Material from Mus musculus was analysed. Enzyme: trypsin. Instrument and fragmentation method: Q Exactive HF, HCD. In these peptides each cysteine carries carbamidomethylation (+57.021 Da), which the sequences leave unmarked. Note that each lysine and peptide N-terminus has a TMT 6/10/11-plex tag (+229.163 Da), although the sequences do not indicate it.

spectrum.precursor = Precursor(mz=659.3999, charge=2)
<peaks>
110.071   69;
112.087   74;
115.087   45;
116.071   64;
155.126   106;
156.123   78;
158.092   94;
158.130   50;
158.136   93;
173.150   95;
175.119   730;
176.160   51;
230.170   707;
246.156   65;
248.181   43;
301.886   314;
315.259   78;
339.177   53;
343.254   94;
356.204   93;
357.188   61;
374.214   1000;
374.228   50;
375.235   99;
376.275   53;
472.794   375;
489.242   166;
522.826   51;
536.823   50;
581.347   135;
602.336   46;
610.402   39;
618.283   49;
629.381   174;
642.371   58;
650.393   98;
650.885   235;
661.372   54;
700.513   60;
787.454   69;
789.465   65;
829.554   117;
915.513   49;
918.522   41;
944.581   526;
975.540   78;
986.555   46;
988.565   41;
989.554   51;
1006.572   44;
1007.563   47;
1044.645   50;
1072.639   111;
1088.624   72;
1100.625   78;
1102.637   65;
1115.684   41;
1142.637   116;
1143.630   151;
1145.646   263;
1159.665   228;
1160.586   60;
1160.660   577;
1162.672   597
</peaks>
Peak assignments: 175.119 -> y1, 246.156 -> y2, 489.242 -> y4, 618.283 -> y5, 975.540 -> y6, 343.254 -> b1, 700.513 -> b2, 829.554 -> b3, 1072.639 -> b5, 536.823 -> b5++, 158.092 -> y1-NH3, 315.259 -> a1, 1044.645 -> a5, 650.393 -> precursor-H2O++, 650.885 -> precursor-NH3++, 112.087 -> imm(R-NH3), 230.170 -> whole tag
ID: LKEENAR, 95%
Molecular formula: C51[13C]8H102N14[15N]2O17
Theoretical neutral mass: 1316.7818 Da
Mass error: +2.6 ppm
Share of listed intensity explained: 30%
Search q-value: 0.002
Organism: Mus musculus
Residues whose order the peaks leave open: E4-N5